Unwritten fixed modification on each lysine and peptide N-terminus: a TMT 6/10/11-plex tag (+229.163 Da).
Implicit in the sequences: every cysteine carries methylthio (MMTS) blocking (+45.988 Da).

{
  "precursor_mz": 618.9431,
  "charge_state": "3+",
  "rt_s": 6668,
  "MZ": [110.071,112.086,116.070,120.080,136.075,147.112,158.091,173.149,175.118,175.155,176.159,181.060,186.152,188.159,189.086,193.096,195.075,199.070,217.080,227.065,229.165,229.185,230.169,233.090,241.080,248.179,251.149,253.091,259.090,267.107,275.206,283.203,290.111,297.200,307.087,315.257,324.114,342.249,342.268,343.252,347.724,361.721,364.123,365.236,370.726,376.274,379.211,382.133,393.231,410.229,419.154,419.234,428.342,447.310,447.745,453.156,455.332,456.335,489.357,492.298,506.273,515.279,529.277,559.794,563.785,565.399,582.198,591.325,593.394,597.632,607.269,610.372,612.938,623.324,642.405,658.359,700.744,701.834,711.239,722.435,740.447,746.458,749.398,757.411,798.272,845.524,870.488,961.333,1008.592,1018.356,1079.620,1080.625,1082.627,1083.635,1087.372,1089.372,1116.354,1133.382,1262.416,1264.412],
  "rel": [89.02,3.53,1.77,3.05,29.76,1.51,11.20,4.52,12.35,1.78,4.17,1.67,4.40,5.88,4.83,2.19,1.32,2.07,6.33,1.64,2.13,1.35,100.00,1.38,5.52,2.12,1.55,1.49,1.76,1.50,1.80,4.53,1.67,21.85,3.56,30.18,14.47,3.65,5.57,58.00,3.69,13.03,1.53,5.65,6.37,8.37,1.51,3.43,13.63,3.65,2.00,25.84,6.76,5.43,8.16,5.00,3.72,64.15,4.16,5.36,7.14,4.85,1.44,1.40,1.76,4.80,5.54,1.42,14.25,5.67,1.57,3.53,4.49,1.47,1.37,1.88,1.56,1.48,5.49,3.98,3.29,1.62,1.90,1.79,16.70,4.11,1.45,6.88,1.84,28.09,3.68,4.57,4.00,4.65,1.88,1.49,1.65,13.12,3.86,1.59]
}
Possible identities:
  IIHEDGYSEEECR, probability 0.99
Modifications: only the fixed ones
Calculated mass: 1853.8127 Da
Intensity explained: 77%
Bonds covered: 12 of 12
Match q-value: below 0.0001
Annotation: 230.169 [intact tag], 110.071 [imm(H)], 456.335 [b2], 343.252 [b1], 315.257 [a1], 136.075 [imm(Y)], 1018.356 [y8], 419.234 [b5(2+)], 297.200 [b3(2+)], 798.272 [y6], 324.114 [y2], 593.394 [b3], 1133.382 [y9], 361.721 [b4(2+)], 175.118 [y1], 158.091 [y1-NH3], 447.745 [b6(2+)], 961.333 [y7], 428.342 [a2], 217.080 [internal SE], 582.198 [y4], 241.080 [internal EE-H2O], 711.239 [y5], 453.156 [y3], 189.086 [internal SE-CO], 565.399 [a3], 612.938 [p-H2O(3+)], 722.435 [b4], 1262.416 [y10], 410.229 [b5-H2O(2+)], 307.087 [y2-NH3], 112.086 [imm(R-NH3)], 382.133 [internal HED], 199.070 [internal SE-H2O], 563.785 [b8-H2O(2+)], 259.090 [internal EE], 1116.354 [y9-NH3], 251.149 [internal IH], 364.123 [internal HED-H2O], 267.107 [internal HE], 701.834 [b10(2+)], 529.277 [b7(2+)]

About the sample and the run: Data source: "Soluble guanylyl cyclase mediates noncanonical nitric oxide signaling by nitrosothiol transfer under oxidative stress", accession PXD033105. The study covers Mus musculus and Rattus norvegicus. Cleaved with trypsin. Instrument | Q Exactive HF.